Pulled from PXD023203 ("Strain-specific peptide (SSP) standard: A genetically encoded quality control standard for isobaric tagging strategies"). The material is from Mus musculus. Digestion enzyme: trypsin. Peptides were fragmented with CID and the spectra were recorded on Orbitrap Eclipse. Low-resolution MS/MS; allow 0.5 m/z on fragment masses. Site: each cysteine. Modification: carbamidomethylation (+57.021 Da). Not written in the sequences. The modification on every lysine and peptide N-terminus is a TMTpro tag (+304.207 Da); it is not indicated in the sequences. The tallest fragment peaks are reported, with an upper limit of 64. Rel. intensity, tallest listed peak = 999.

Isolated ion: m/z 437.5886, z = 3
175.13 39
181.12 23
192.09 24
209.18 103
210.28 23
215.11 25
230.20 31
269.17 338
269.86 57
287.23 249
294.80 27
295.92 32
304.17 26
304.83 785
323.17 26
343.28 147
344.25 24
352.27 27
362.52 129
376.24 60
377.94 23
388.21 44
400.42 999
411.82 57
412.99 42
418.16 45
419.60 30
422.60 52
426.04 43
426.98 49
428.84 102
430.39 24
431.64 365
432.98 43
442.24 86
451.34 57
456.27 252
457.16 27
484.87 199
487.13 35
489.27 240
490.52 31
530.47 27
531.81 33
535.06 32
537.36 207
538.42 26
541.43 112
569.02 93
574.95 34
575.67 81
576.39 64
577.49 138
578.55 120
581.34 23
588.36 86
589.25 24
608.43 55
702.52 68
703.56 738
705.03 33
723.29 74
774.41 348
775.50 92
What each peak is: 175.13 (y1) | 343.28 (y3) | 400.42 (y4) | 537.36 (y5) | 269.17 (y5^2+) | 608.43 (y6) | 304.83 (y6^2+) | 723.29 (y7) | 362.52 (y7^2+) | 411.82 (y8^2+) | 376.24 (b1) | 489.27 (b2) | 588.36 (b3) | 703.56 (b4) | 774.41 (b5) | 456.27 (b6^2+) | 484.87 (b7^2+) | 569.02 (b9^2+) | 431.64 (parent-18^3+) | 538.42 (y5 13C) | 589.25 (b3 13C) | 775.50 (b5 13C)
Rank 1: ALVDAHGPAR
Probability correct: 99%
Chemical formula: C51[13C]7H96N16[15N]2O16
Matched intensity: 71%
Protein: Hydroxyproline dehydrogenase (Prodh2, Q8VCZ9)
Observed mass: 1309.744 Da
Order taken from the database: P8-A9